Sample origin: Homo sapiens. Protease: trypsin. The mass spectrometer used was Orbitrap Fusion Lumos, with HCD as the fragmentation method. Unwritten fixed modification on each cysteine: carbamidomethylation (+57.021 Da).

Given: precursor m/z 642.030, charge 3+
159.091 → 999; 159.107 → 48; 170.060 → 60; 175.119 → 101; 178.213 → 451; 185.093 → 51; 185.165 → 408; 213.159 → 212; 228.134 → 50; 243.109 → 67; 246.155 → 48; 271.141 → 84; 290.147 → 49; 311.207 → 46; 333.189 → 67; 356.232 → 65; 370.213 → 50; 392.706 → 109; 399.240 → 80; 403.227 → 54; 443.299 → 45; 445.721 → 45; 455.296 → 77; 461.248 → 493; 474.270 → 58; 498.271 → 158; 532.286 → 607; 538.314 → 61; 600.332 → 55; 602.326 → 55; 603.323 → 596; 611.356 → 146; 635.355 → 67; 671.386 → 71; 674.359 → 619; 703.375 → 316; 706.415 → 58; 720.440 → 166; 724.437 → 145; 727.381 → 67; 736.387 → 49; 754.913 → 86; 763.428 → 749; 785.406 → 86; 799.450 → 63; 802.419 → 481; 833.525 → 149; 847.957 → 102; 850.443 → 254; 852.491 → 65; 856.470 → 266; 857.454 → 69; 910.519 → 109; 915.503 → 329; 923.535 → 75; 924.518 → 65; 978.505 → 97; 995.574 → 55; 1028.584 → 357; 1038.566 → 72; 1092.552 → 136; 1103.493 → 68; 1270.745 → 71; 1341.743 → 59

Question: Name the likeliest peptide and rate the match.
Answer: LVWPSAK[GG]LLQAAAGASAR (confident)

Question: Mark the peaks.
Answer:
ion	m/z
imm(W)	159.091
y(1)	175.119
int(PS)	185.093
a(2)	185.165
b(2)	213.159
y(2)	246.155
int(QAA)	271.141
y(3)	333.189
int(K[GG]L)	356.232
y(9)-H2O^2	392.706
b(3)	399.240
y(5)	461.248
int(PSAK[GG])	498.271
y(6)	532.286
y(7)	603.323
int(PSAK[GG]L)	611.356
y(13)^2	671.386
y(8)	674.359
int(PSAK[GG]LL)	724.437
y(15)-NH3^2	754.913
y(15)^2	763.428
y(9)	802.419
y(16)-NH3^2	847.957
y(16)^2	856.470
y(10)	915.503
y(11)	1028.584

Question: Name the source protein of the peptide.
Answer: MMS19 nucleotide excision repair protein homolog (MMS19, Q96T76), residues 367 to 384.

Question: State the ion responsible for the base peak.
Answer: Peak at m/z 159.091, assigned imm(W): the immonium ion of tryptophan.